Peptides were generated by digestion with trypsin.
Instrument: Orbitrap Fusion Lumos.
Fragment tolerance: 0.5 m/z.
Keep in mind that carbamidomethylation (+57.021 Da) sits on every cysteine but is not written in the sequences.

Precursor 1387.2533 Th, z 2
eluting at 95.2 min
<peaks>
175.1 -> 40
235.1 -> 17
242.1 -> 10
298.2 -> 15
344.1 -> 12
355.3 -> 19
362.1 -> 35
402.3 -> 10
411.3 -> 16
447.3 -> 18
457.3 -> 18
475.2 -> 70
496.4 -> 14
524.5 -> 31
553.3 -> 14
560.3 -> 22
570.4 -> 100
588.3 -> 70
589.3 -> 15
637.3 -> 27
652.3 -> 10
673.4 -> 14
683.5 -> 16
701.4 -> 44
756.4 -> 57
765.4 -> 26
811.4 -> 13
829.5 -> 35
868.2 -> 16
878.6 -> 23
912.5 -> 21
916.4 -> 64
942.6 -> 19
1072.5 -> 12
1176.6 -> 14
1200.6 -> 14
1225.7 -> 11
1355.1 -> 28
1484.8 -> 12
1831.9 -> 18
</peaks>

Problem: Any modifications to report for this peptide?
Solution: The answer is yes: oxidation on M3.

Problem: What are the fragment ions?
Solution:
- 175.1: y1 +R
- 402.3: y3 +QV
- 570.4: y5 +PA
- 756.4: y6 +W
- 912.5: y8 +GV
- 1072.5: y9 +C
- 1200.6: y10 +Q
- 1484.8: y13 +GQV
- 868.2: y15²⁺ +HI
- 1831.9: y16 +P
- 916.4: y16²⁺
- 362.1: b3 +LTM(+15.99)
- 475.2: b4 +L
- 588.3: b5 +L
- 701.4: b6 +L
- 829.5: b7 +Q
- 942.6: b8 +L
- 1176.6: b10 +PH
- 553.3: y5-NH3
- 344.1: b3-H2O
- 457.3: b4-H2O
- 683.5: b6-H2O
- 811.4: b7-H2O
- 447.3: a4
- 560.3: a5
- 673.4: a6
- 589.3: b5 13C

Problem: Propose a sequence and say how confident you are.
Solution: LTM(+15.99)LLLQLPHIGQVQCGVWPAQVR (secure, 99%)

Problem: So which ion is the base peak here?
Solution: m/z 570.4 represents y5, namely the last 5 residues (PAQVR), charge 1+.

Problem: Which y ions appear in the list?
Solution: y1, y3, y5, y6, y8, y9, y10, y13, y15 and y16.